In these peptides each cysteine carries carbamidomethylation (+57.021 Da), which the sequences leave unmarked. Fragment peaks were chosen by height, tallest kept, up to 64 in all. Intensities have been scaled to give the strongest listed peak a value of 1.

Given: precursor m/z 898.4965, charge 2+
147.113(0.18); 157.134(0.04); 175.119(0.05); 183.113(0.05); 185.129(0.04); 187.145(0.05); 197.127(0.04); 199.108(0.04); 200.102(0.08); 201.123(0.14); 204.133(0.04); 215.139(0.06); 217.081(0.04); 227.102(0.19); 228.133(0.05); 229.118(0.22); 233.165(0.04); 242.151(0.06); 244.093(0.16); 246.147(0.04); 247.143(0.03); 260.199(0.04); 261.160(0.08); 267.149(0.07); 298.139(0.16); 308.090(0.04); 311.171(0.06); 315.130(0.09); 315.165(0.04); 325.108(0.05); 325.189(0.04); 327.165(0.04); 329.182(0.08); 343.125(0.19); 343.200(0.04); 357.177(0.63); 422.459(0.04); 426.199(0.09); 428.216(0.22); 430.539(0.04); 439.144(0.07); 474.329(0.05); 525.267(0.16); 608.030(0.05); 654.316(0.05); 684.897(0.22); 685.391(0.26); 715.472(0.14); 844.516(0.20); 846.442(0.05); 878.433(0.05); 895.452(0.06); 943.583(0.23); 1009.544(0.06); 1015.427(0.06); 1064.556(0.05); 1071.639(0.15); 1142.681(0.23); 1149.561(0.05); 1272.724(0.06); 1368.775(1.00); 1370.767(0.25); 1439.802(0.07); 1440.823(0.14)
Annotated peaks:
ion	m/z
y1	147.113
y2	260.199
y4	474.329
y6	715.472
y7	844.516
y8	943.583
y9	1071.639
y10	1142.681
y12	1368.775
y12++	684.897
y13	1439.802
b2	229.118
b3	357.177
b4	428.216
b5	525.267
b6	654.316
a2	201.123
a3	329.182
int. TL-CO	187.145
int. TL-H2O	197.127
int. PE-CO	199.108
int. QA	200.102
int. TL	215.139
int. PE	227.102
int. QV	228.133
int. LQ	242.151
int. DQ	244.093
int. APE	298.139
int. DQA	315.130
int. LQT-H2O	325.189
int. LQT	343.200
int. QAPE	426.199
Matches:
- LDQAPEAQVELQTLIK (prob. 0.99)
Theoretical neutral mass: 1794.9727 Da; Precursor error: +3.2 ppm; Bonds covered: 12 of 15; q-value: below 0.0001; Protein match: Lytic murein transglycosylase (B9G79_12350, A0A1Z3NA02); Residues: 434-449; Taxon: Bdellovibrio bacteriovorus; Neutral mass: 1794.978 Da; Residues whose order the peaks leave open: L1-D2, L11-Q12, T13-L14

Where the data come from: Sample details: organism: Bdellovibrio bacteriovorus; material: cells; extract: whole cell extract; method: Q Exactive, HCD, 120 min gradient. Digested with trypsin. The method of fragmentation was HCD.